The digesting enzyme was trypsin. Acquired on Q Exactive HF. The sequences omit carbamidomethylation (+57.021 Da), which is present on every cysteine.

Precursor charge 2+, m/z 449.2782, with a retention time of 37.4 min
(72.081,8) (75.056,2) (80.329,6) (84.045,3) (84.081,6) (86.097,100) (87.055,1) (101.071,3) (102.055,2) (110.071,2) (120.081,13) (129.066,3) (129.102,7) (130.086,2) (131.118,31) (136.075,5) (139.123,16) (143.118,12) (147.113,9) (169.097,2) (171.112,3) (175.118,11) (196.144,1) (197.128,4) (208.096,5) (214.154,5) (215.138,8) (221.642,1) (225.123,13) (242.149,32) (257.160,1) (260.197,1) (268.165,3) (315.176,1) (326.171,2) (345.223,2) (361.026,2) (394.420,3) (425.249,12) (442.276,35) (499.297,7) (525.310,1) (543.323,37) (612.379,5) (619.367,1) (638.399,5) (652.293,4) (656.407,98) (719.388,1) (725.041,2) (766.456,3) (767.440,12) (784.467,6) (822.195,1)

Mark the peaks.
y1 at 175.12, y3 at 345.22, y4 at 442.28, y4^2 at 221.64, y5 at 543.32, y6 at 656.41, y7 at 784.47, b2 at 242.15, y2-17 at 257.16, y4-17 at 425.25, y5-18 at 525.31, y6-18 at 638.40, y7-18 at 766.46, y7-17 at 767.44, b2-17 at 225.12, a2 at 214.15, int. AV-28 at 143.12, int. PA at 169.10, int. AV at 171.11, int. IT-18 at 197.13, int. IT at 215.14, int. PAV at 268.17, immonium V at 72.08, immonium Q-17 at 84.05, immonium L/I at 86.10, immonium Q at 101.07

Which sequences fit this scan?
LQITPAVR, probability 0.99

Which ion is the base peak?
Identity of m/z 86.097: immonium L/I - the immonium ion of leucine or isoleucine.

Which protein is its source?
Fer-1-related (A0A5K4EP01), residues 1246 to 1253; number of other genes with the same peptide: 4.

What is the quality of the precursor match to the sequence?
Taking 449.2795 as the calculated m/z, the error equals -2.8 ppm.

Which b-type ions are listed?
b2.